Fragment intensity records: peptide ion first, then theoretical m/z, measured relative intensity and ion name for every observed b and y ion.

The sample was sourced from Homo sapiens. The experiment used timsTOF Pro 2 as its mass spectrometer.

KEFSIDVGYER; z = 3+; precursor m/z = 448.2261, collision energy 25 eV
- (234.12 10) "y3++"
- (258.14 11) "b2"
- (304.16 10) "y2"
- (405.21 10) "b3"
- (438.73 12) "b8++"
- (467.22 16) "y3"
- (492.25 10) "b4"
- (524.25 100) "y4"
- (605.33 33) "b5"
- (623.31 14) "y5"
- (720.36 66) "b6"
- (738.34 14) "y6"
- (819.42 10) "b7"
- (876.45 7) "b8"
- (938.46 9) "y8"

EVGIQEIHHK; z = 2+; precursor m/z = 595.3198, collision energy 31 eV
- (284.17 28) "y2"
- (286.14 34) "b3"
- (399.22 22) "b4"
- (421.23 23) "y3"
- (527.28 24) "b5"
- (534.31 36) "y4"
- (656.33 41) "b6"
- (663.36 65) "y5"
- (769.41 34) "b7"
- (791.42 71) "y6"
- (904.50 36) "y7"
- (906.47 21) "b8"
- (961.52 100) "y8"
- (1043.53 27) "b9"
- (1060.59 16) "y9"

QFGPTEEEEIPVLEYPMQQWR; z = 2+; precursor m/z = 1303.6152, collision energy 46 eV
- (660.30 49) "b6"
- (845.41 62) "y6"
- (918.38 43) "b8"
- (1047.43 100) "b9"
- (1160.51 14) "b10"
- (1250.60 17) "y9"

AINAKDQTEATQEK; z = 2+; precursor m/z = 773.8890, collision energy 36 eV
- (299.17 59) "b3"
- (505.26 48) "y4"
- (576.30 40) "y5"
- (741.39 100) "b7"
- (806.39 84) "y7"
- (934.45 57) "y8"
- (971.48 70) "b9"
- (1143.56 17) "b11"

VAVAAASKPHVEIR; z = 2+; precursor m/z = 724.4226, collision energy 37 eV
- (270.18 33) "b3"
- (288.20 13) "y2"
- (341.22 26) "b4"
- (412.26 17) "b5"
- (417.25 10) "y3"
- (483.29 41) "b6"
- (516.31 10) "y4"
- (570.32 7) "b7"
- (653.37 14) "y5"
- (698.42 16) "b8"
- (750.43 100) "y6"
- (795.47 3) "b9"
- (878.52 14) "y7"
- (932.53 5) "b10"
- (965.55 23) "y8"
- (1031.60 14) "b11"
- (1036.59 39) "y9"
- (1107.63 13) "y10"
- (1160.64 9) "b12"
- (1178.66 24) "y11"
- (1273.73 7) "b13"
- (1277.73 4) "y12"

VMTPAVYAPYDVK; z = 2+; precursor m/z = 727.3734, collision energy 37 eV
- (231.12 19) "b2"
- (332.16 45) "b3"
- (500.25 17) "b5"
- (524.27 26) "y4"
- (599.32 12) "b6"
- (621.32 34) "y5"
- (692.36 51) "y6"
- (762.39 22) "b7"
- (855.42 100) "y7"
- (954.49 53) "y8"
- (1025.53 13) "y9"
- (1122.58 50) "y10"
- (1223.63 21) "y11"
- (1354.67 21) "y12"

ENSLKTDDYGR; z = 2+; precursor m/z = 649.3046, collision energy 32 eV
- (232.14 29) "y2"
- (244.09 67) "b2"
- (331.12 41) "b3"
- (395.20 56) "y3"
- (444.21 23) "b4"
- (510.23 34) "y4"
- (572.30 7) "b5"
- (625.26 33) "y5"
- (726.31 100) "y6"
- (788.38 41) "b7"
- (854.40 37) "y7"
- (903.41 26) "b8"
- (967.48 7) "y8"
- (1054.52 25) "y9"
- (1066.47 7) "b9"
- (1123.49 34) "b10"

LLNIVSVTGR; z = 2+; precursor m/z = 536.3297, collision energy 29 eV
- (227.18 8) "b2"
- (333.19 8) "y3"
- (341.22 39) "b3"
- (432.26 7) "y4"
- (454.30 10) "b4"
- (519.29 39) "y5"
- (553.37 6) "b5"
- (618.36 100) "y6"
- (640.40 7) "b6"
- (731.44 22) "y7"
- (739.47 3) "b7"
- (840.52 1) "b8"
- (845.48 58) "y8"
- (958.57 8) "y9"

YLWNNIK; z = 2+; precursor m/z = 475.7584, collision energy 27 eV
- (260.20 8) "y2"
- (277.15 6) "b2"
- (374.24 4) "y3"
- (463.23 6) "b3"
- (488.28 19) "y4"
- (577.28 4) "b4"
- (674.36 100) "y5"
- (691.32 4) "b5"
- (787.45 37) "y6"
- (804.40 1) "b6"

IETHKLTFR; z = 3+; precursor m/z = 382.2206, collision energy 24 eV
- (322.19 44) "y2"
- (401.24 53) "y6++"
- (423.24 61) "y3"
- (451.76 49) "y7++"
- (516.29 100) "y8++"
- (536.32 72) "y4"
- (609.34 64) "b5"
- (664.41 60) "y5"
- (801.47 15) "y6"

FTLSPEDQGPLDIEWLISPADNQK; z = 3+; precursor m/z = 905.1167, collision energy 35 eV
- (275.17 35) "y2"
- (362.21 23) "b3"
- (389.21 7) "y3"
- (449.24 21) "b4"
- (504.24 33) "y4"
- (586.31 44) "y10++"
- (672.33 28) "y6"
- (675.33 37) "b6"
- (707.37 22) "y12++"
- (759.36 62) "y7"
- (790.36 36) "b7"
- (869.95 20) "y15++"
- (872.45 100) "y8"
- (898.46 36) "y16++"
- (918.42 41) "b8"
- (975.44 31) "b9"
- (985.53 23) "y9"
- (1133.06 29) "y20++"
- (1171.61 12) "y10"
- (1185.58 27) "b11"
- (1300.61 25) "b12"
- (1413.69 6) "b13"
- (1542.73 28) "b14"